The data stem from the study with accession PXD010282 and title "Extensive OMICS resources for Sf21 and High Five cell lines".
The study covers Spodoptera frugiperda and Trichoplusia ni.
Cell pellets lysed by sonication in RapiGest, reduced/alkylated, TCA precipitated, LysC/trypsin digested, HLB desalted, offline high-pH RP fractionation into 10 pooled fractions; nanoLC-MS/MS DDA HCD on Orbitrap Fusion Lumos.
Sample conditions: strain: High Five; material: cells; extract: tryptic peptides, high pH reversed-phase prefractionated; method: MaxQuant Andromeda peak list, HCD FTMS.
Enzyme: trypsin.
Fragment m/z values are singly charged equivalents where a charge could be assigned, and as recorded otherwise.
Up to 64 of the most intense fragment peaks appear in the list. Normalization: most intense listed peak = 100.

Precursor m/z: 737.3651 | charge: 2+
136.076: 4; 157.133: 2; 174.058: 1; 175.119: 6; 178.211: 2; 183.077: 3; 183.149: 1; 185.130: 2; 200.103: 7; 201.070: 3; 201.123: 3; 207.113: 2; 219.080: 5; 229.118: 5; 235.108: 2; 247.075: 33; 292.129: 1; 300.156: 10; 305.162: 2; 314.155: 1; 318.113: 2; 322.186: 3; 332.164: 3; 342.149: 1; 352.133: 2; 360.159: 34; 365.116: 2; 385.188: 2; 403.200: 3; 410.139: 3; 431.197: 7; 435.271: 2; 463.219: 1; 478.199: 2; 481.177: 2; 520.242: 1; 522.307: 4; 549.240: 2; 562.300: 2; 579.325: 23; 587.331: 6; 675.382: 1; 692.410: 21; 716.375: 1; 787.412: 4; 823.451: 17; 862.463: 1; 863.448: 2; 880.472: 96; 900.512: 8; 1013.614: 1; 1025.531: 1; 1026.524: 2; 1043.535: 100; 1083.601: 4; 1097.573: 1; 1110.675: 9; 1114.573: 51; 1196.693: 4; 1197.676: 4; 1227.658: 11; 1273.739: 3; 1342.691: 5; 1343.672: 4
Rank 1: MDLAYGMLGSLFR 99%
Mods: none
Precursor mass error: +0.0 ppm
Backbone bonds with an ion: 12 of 12
Measured neutral mass: 1472.716 Da
Peak assignments:
* 1043.535 = y9
* 880.472 = y8
* 1114.573 = y10
* 360.159 = b3
* 247.075 = b2
* 579.325 = y5
* 692.410 = y6
* 823.451 = y7
* 1227.658 = y11
* 300.156 = internal DLA
* 431.197 = b4
* 175.119 = y1
* 219.080 = a2
* 1342.691 = y12
* 229.118 = internal DL
* 136.076 = immonium Y
* 522.307 = y4
* 322.186 = y2
* 332.164 = a3
* 403.200 = a4
* 201.123 = internal SL
* 207.113 = internal AY-CO
* 185.130 = internal LA
* 235.108 = internal AY
* 305.162 = y2-NH3
* 863.448 = y8-NH3
* 352.133 = internal YGM
* 435.271 = y3
* 157.133 = internal LA-CO
* 562.300 = y5-NH3
* 862.463 = y8-H2O
* 463.219 = internal DLAY
* 292.129 = internal AYG
* 342.149 = b3-H2O
* 1025.531 = y9-H2O
* 675.382 = y6-NH3